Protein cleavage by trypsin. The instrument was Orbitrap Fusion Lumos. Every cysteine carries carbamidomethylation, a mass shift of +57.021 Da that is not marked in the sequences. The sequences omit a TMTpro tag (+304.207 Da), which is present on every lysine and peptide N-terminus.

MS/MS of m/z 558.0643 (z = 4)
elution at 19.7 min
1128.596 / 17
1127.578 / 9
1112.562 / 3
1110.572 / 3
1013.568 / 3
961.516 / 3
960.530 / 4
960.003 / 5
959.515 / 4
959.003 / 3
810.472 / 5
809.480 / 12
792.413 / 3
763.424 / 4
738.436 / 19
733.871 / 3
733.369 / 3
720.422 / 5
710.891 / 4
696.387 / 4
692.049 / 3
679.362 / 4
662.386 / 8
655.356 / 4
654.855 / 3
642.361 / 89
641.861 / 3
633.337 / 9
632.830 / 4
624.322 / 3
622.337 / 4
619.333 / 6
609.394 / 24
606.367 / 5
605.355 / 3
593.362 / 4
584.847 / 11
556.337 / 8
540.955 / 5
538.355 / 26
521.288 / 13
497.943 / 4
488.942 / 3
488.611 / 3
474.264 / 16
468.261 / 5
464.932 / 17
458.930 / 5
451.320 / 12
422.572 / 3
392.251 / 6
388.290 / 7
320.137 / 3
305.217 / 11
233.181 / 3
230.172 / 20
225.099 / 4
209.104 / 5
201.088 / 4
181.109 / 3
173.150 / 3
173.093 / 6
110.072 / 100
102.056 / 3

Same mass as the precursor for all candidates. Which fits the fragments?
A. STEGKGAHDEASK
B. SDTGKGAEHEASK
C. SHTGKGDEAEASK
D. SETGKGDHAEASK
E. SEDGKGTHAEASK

It's D: SETGKGDHAEASK. Series b and y, matched ions: 11 for A, 7 for B, 11 for C, 16 for D and 12 for E.

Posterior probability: 0.99
Marked peaks:
- 451.320: y1
- 538.355: y2
- 609.394: y3
- 738.436: y4
- 809.480: y5
- 392.251: b1
- 521.288: b2
- 622.337: b3
- 679.362: b4
- 556.337: b5 2+
- 584.847: b6 2+
- 642.361: b7 2+
- 710.891: b8 2+
- 474.264: b8 3+
- 497.943: b9 3+
- 540.955: b10 3+
- 720.422: y4-H2O
- 173.093: internal AE-CO
- 181.109: internal HA-CO
- 201.088: internal AE
- 209.104: internal HA
- 662.386: internal GKGD
- 102.056: immonium E
- 110.072: immonium H
- 305.217: tag ion